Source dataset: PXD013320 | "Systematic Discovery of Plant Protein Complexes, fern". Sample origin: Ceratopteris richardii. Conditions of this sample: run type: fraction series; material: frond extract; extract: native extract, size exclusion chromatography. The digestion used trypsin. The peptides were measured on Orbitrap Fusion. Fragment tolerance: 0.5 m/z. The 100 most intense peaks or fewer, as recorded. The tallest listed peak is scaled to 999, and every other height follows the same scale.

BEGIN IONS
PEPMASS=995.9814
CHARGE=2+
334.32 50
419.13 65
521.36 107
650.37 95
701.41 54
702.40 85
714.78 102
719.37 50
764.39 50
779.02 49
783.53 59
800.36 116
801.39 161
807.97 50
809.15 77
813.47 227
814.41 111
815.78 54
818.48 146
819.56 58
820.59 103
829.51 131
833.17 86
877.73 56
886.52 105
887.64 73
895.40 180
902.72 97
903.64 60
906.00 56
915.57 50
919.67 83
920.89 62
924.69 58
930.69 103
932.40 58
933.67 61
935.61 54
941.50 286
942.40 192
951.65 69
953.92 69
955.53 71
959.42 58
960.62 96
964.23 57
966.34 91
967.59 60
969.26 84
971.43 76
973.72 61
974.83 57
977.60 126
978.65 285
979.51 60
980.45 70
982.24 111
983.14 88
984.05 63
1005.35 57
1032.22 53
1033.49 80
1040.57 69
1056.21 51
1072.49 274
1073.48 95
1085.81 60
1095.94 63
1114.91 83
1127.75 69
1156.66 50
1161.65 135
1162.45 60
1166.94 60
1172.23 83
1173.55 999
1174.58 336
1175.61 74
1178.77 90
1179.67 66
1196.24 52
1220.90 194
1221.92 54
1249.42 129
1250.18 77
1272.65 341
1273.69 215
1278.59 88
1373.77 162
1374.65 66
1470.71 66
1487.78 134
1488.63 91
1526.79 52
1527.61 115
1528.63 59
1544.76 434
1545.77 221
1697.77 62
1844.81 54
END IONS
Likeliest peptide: FADIGNTVTMQYEGGLFK (99%)
Calculated mass: 1989.9506 Da | Bonds covered: 14 of 17 | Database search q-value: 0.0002 | Protein's organism: Ceratopteris richardii | Observed mass: 1989.948 Da | Residues the ladder does not order: F1-D3, G15-L16
Matched peaks: 1173.55 [y10], 1544.76 [y14], 1272.65 [y11], 1174.58 [y10 iso1], 941.50 [y8], 1072.49 [y9], 813.47 [y7], 1545.77 [y14 iso1], 1273.69 [y11 iso1], 942.40 [y8 iso1], 1373.77 [y12], 801.39 [b8-NH3], 818.48 [b8], 1161.65 [b11-NH3], 1487.78 [y13], 829.51 [y15 2+], 800.36 [b8-H2O], 1527.61 [b14], 814.41 [y7 iso1], 521.36 [y5], 820.59 [y15-H2O 2+], 650.37 [y6], 1073.48 [y9 iso1], 1488.63 [y13 iso1], 702.40 [b7-NH3], 1033.49 [b10-NH3], 1374.65 [y12 iso1], 1697.77 [b16], 1162.45 [b11-NH3 iso1], 1528.63 [b14 iso1], 819.56 [b8 iso1], 1844.81 [b17], 701.41 [b7-H2O], 1526.79 [y14-H2O], 719.37 [b7]